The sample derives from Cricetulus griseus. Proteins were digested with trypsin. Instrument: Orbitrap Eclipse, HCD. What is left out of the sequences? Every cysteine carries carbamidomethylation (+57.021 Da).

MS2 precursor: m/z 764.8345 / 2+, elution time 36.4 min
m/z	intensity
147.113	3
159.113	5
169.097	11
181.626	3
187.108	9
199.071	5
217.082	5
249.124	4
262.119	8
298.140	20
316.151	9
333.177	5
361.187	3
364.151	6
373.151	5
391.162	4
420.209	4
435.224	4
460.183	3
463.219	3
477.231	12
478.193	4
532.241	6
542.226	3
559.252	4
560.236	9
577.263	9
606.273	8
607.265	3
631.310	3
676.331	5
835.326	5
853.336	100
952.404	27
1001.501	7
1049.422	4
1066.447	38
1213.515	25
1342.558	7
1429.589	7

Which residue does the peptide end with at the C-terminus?
It is lysine (K).

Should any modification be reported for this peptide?
The answer is no.

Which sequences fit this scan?
1. VSEFNVSCEGSGEK | confident, 99%

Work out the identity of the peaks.
y1 147.113 | y3 333.177 | y4 420.209 | y5 477.231 | y6 606.273 | y8 853.336 | y9 952.404 | y10 1066.447 | y11 1213.515 | y11^2 607.265 | y12 1342.558 | y13 1429.589 | b2 187.108 | b3 316.151 | b4 463.219 | b5 577.263 | b6 676.331 | y8-H2O 835.326 | y10-NH3 1049.422 | b2-H2O 169.097 | b3-H2O 298.140 | b5-H2O 559.252 | b5-NH3 560.236 | a2 159.113 | a4 435.224 | internal SE-H2O 199.071 | internal SE 217.082 | internal FN 262.119 | internal FNV 361.187 | internal SEF 364.151 | internal EFN-H2O 373.151 | internal EFN 391.162 | internal SEFN 478.193

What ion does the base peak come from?
m/z 853.336 = y8; the last 8 residues (SCEGSGEK), charge 1+.

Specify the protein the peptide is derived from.
U3 small nucleolar RNA-associated protein 14-like A (I79_004966, G3H3X5), residues 73 to 86 (shared; other genes: 1).

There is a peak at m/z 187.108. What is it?
The peak at m/z 187.108 is the ion b2, which here means the first 2 residues (VS), charge 1+.